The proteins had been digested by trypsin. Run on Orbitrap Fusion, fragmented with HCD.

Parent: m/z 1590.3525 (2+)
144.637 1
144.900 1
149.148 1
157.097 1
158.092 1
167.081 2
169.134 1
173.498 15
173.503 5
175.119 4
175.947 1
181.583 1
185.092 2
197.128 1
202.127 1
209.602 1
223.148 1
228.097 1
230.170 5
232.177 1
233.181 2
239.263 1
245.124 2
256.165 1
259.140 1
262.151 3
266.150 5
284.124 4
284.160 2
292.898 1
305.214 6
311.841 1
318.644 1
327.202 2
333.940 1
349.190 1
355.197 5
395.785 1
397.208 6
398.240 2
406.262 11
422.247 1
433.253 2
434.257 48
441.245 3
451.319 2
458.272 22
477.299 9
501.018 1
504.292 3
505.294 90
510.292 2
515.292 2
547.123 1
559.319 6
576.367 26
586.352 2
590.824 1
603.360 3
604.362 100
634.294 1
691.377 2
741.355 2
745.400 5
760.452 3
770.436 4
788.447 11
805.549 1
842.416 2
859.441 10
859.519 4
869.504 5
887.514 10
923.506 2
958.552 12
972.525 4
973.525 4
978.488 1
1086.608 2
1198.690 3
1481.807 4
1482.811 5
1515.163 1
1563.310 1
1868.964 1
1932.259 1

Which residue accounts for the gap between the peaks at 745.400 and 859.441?
The observed gap, 114.041, agrees with the residue mass of asparagine (N), 114.043.

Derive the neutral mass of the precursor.
3178.690 Da, the result of (m/z minus 1.00728) times 2.

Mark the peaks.
157.10  internal-PS-28
158.09  y1-17
167.08  internal-PS-18
169.13  internal-VP-28
175.12  y1
185.09  internal-PS
197.13  internal-VP
245.12  y2-17
262.15  y2
266.15  internal-VPS-18
284.12  internal-PGE
284.16  internal-VPS
305.21  cleaved tag
355.20  internal-AVPS
397.21  internal-PGEL
406.26  a1
434.26  b1
441.25  y4-17
458.27  y4
477.30  a2
505.29  b2
510.29  internal-PGELI
559.32  y5
576.37  a3
586.35  b3-18
604.36  b3
745.40  y6
760.45  a5
770.44  b5-18
788.45  b5
842.42  y7-17
859.44  y7
859.52  a6
869.50  b6-18
887.51  b6
958.55  b7
972.53  y8
973.53  y8+i
1198.69  y10
1481.81  y13
1482.81  y13+i

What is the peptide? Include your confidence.
[TMTpro]-EAVPSVAPSGLSGGGGAPGELIINWTPVSR
Estimated probability: 0.99